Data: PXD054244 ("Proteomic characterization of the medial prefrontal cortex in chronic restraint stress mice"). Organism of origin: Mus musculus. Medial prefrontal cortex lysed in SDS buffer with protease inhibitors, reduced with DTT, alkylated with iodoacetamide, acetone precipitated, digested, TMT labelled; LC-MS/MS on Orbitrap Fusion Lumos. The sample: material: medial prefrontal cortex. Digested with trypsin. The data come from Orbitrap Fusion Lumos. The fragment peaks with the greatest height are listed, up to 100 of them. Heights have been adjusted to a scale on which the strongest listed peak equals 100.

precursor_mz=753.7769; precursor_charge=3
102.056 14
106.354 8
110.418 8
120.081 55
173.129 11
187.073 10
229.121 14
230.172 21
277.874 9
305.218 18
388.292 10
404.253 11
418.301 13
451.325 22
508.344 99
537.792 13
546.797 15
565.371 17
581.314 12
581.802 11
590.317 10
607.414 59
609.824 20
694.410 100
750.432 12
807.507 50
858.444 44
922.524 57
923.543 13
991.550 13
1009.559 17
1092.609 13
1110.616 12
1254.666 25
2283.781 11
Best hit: [+304.2071]-LFEIDSTSGVVSLVGK[+304.2071], 0.99
PTMs: a TMTpro tag on the N-terminus and a TMTpro tag on K16; Formula: C90[13C]14H173N19[15N]4O31; Calculated mass: 2258.3019 Da; Error: +3.1 ppm; Intensity explained: 71%; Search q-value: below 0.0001; Taxon: Mus musculus; Measured neutral mass: 2258.309 Da; Residues whose order the peaks leave open: S8-G9, V10-L13
Explained peaks:
y1 +K[+304.2071]	451.325
y2 +G	508.344
y3 +V	607.414
b1 +[+304.2071]-L	418.301
b2 +F	565.371
b3 +E	694.410
b4 +I	807.507
b5 +D	922.524
b6 +S	1009.559
b7 +T	1110.616
b9 +SG	1254.666
b6-H2O	991.550
b7-H2O	1092.609
ID internal	229.121
E immonium	102.056
F immonium	120.081
tag ion	305.218